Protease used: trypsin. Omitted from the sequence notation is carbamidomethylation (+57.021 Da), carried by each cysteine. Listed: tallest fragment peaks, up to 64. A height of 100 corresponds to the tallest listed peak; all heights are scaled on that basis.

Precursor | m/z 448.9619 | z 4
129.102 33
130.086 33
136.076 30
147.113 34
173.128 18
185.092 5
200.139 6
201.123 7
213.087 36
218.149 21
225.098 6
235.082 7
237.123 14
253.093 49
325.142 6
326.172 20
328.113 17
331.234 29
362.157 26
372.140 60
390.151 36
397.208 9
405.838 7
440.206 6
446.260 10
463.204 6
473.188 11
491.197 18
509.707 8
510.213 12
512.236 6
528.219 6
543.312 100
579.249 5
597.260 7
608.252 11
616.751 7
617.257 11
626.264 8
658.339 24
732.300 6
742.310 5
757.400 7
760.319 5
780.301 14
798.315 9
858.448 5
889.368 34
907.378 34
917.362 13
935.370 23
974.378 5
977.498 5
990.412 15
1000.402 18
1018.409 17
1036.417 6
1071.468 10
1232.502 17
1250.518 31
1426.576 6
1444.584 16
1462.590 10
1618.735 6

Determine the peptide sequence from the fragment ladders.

The precursor at m/z 448.9619, charge 4+, has a neutral mass of 1791.818 Da.

y ions read from the C-terminal end; the starting point is water plus a proton (19.018):
y1 147.113: +128.095 = K
y2 218.149: +71.036 = A
y3 331.234: +113.085 = L/I
y4 446.260: +115.026 = D
y5 543.312: +97.052 = P
y6 658.339: +115.027 = D
y7 757.400: +99.061 = V
y8 858.448: +101.048 = T
Delta (MH+ - last y): 934.38 = a gap, left open

The b-ion series, read from the N-terminus, with a start of 1.007 (one proton):
b2 253.093: +252.086 = a gap that fits D + H (order open)
b3 390.151: +137.058 = H
b4 491.197: +101.046 = T
b 798.315: +307.118 = a gap that fits C(+57.02) + F (order open)
b 935.370: +137.055 = H
b 1036.417: +101.047 = T
b 1250.518: +214.101 = a gap that fits D + V (order open)
b 1462.590: +212.072 = a gap that fits D + P (order open)
Subtracting water and the last b ion from MH+: 312.23 = a gap, left open

Together the steps give [252.086]HT[307.118]HTVDPDLAK, with each open stretch written as its mass. Mass does not tell L from I, so L stands for either.

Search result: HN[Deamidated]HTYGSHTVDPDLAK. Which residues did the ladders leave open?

252.086: HN[Deamidated], 252.086 by calculation
307.118: YGS, 307.117 by calculation
Total: 1791.818 Da calculated, 1791.818 Da from the precursor.

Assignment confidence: high
Fragment matches:
m/z 129.10: y1-H2O
m/z 130.09: y1-NH3
m/z 136.08: imm Y
m/z 147.11: y1
m/z 185.09: internal-DP-CO
m/z 200.14: y2-H2O
m/z 201.12: y2-NH3
m/z 213.09: internal-DP
m/z 218.15: y2
m/z 225.10: a2
m/z 235.08: b2-H2O
m/z 253.09: b2
m/z 326.17: internal-PDL
m/z 328.11: internal-DPD
m/z 331.23: y3
m/z 362.16: a3
m/z 372.14: b3-H2O
m/z 390.15: b3
m/z 397.21: internal-PDLA
m/z 446.26: y4
m/z 463.20: a4
m/z 473.19: b4-H2O
m/z 491.20: b4
m/z 509.71: b9-H2O^2+
m/z 543.31: y5
m/z 616.75: b11-H2O^2+
m/z 617.26: b11-NH3^2+
m/z 658.34: y6
m/z 757.40: y7
m/z 780.30: b7-H2O
m/z 798.32: b7
m/z 858.45: y8
m/z 907.38: a8
m/z 917.36: b8-H2O
m/z 935.37: b8
m/z 977.50: y9-H2O
m/z 1018.41: b9-H2O
m/z 1036.42: b9
m/z 1232.50: b11-H2O
m/z 1250.52: b11
m/z 1444.58: b13-H2O
m/z 1462.59: b13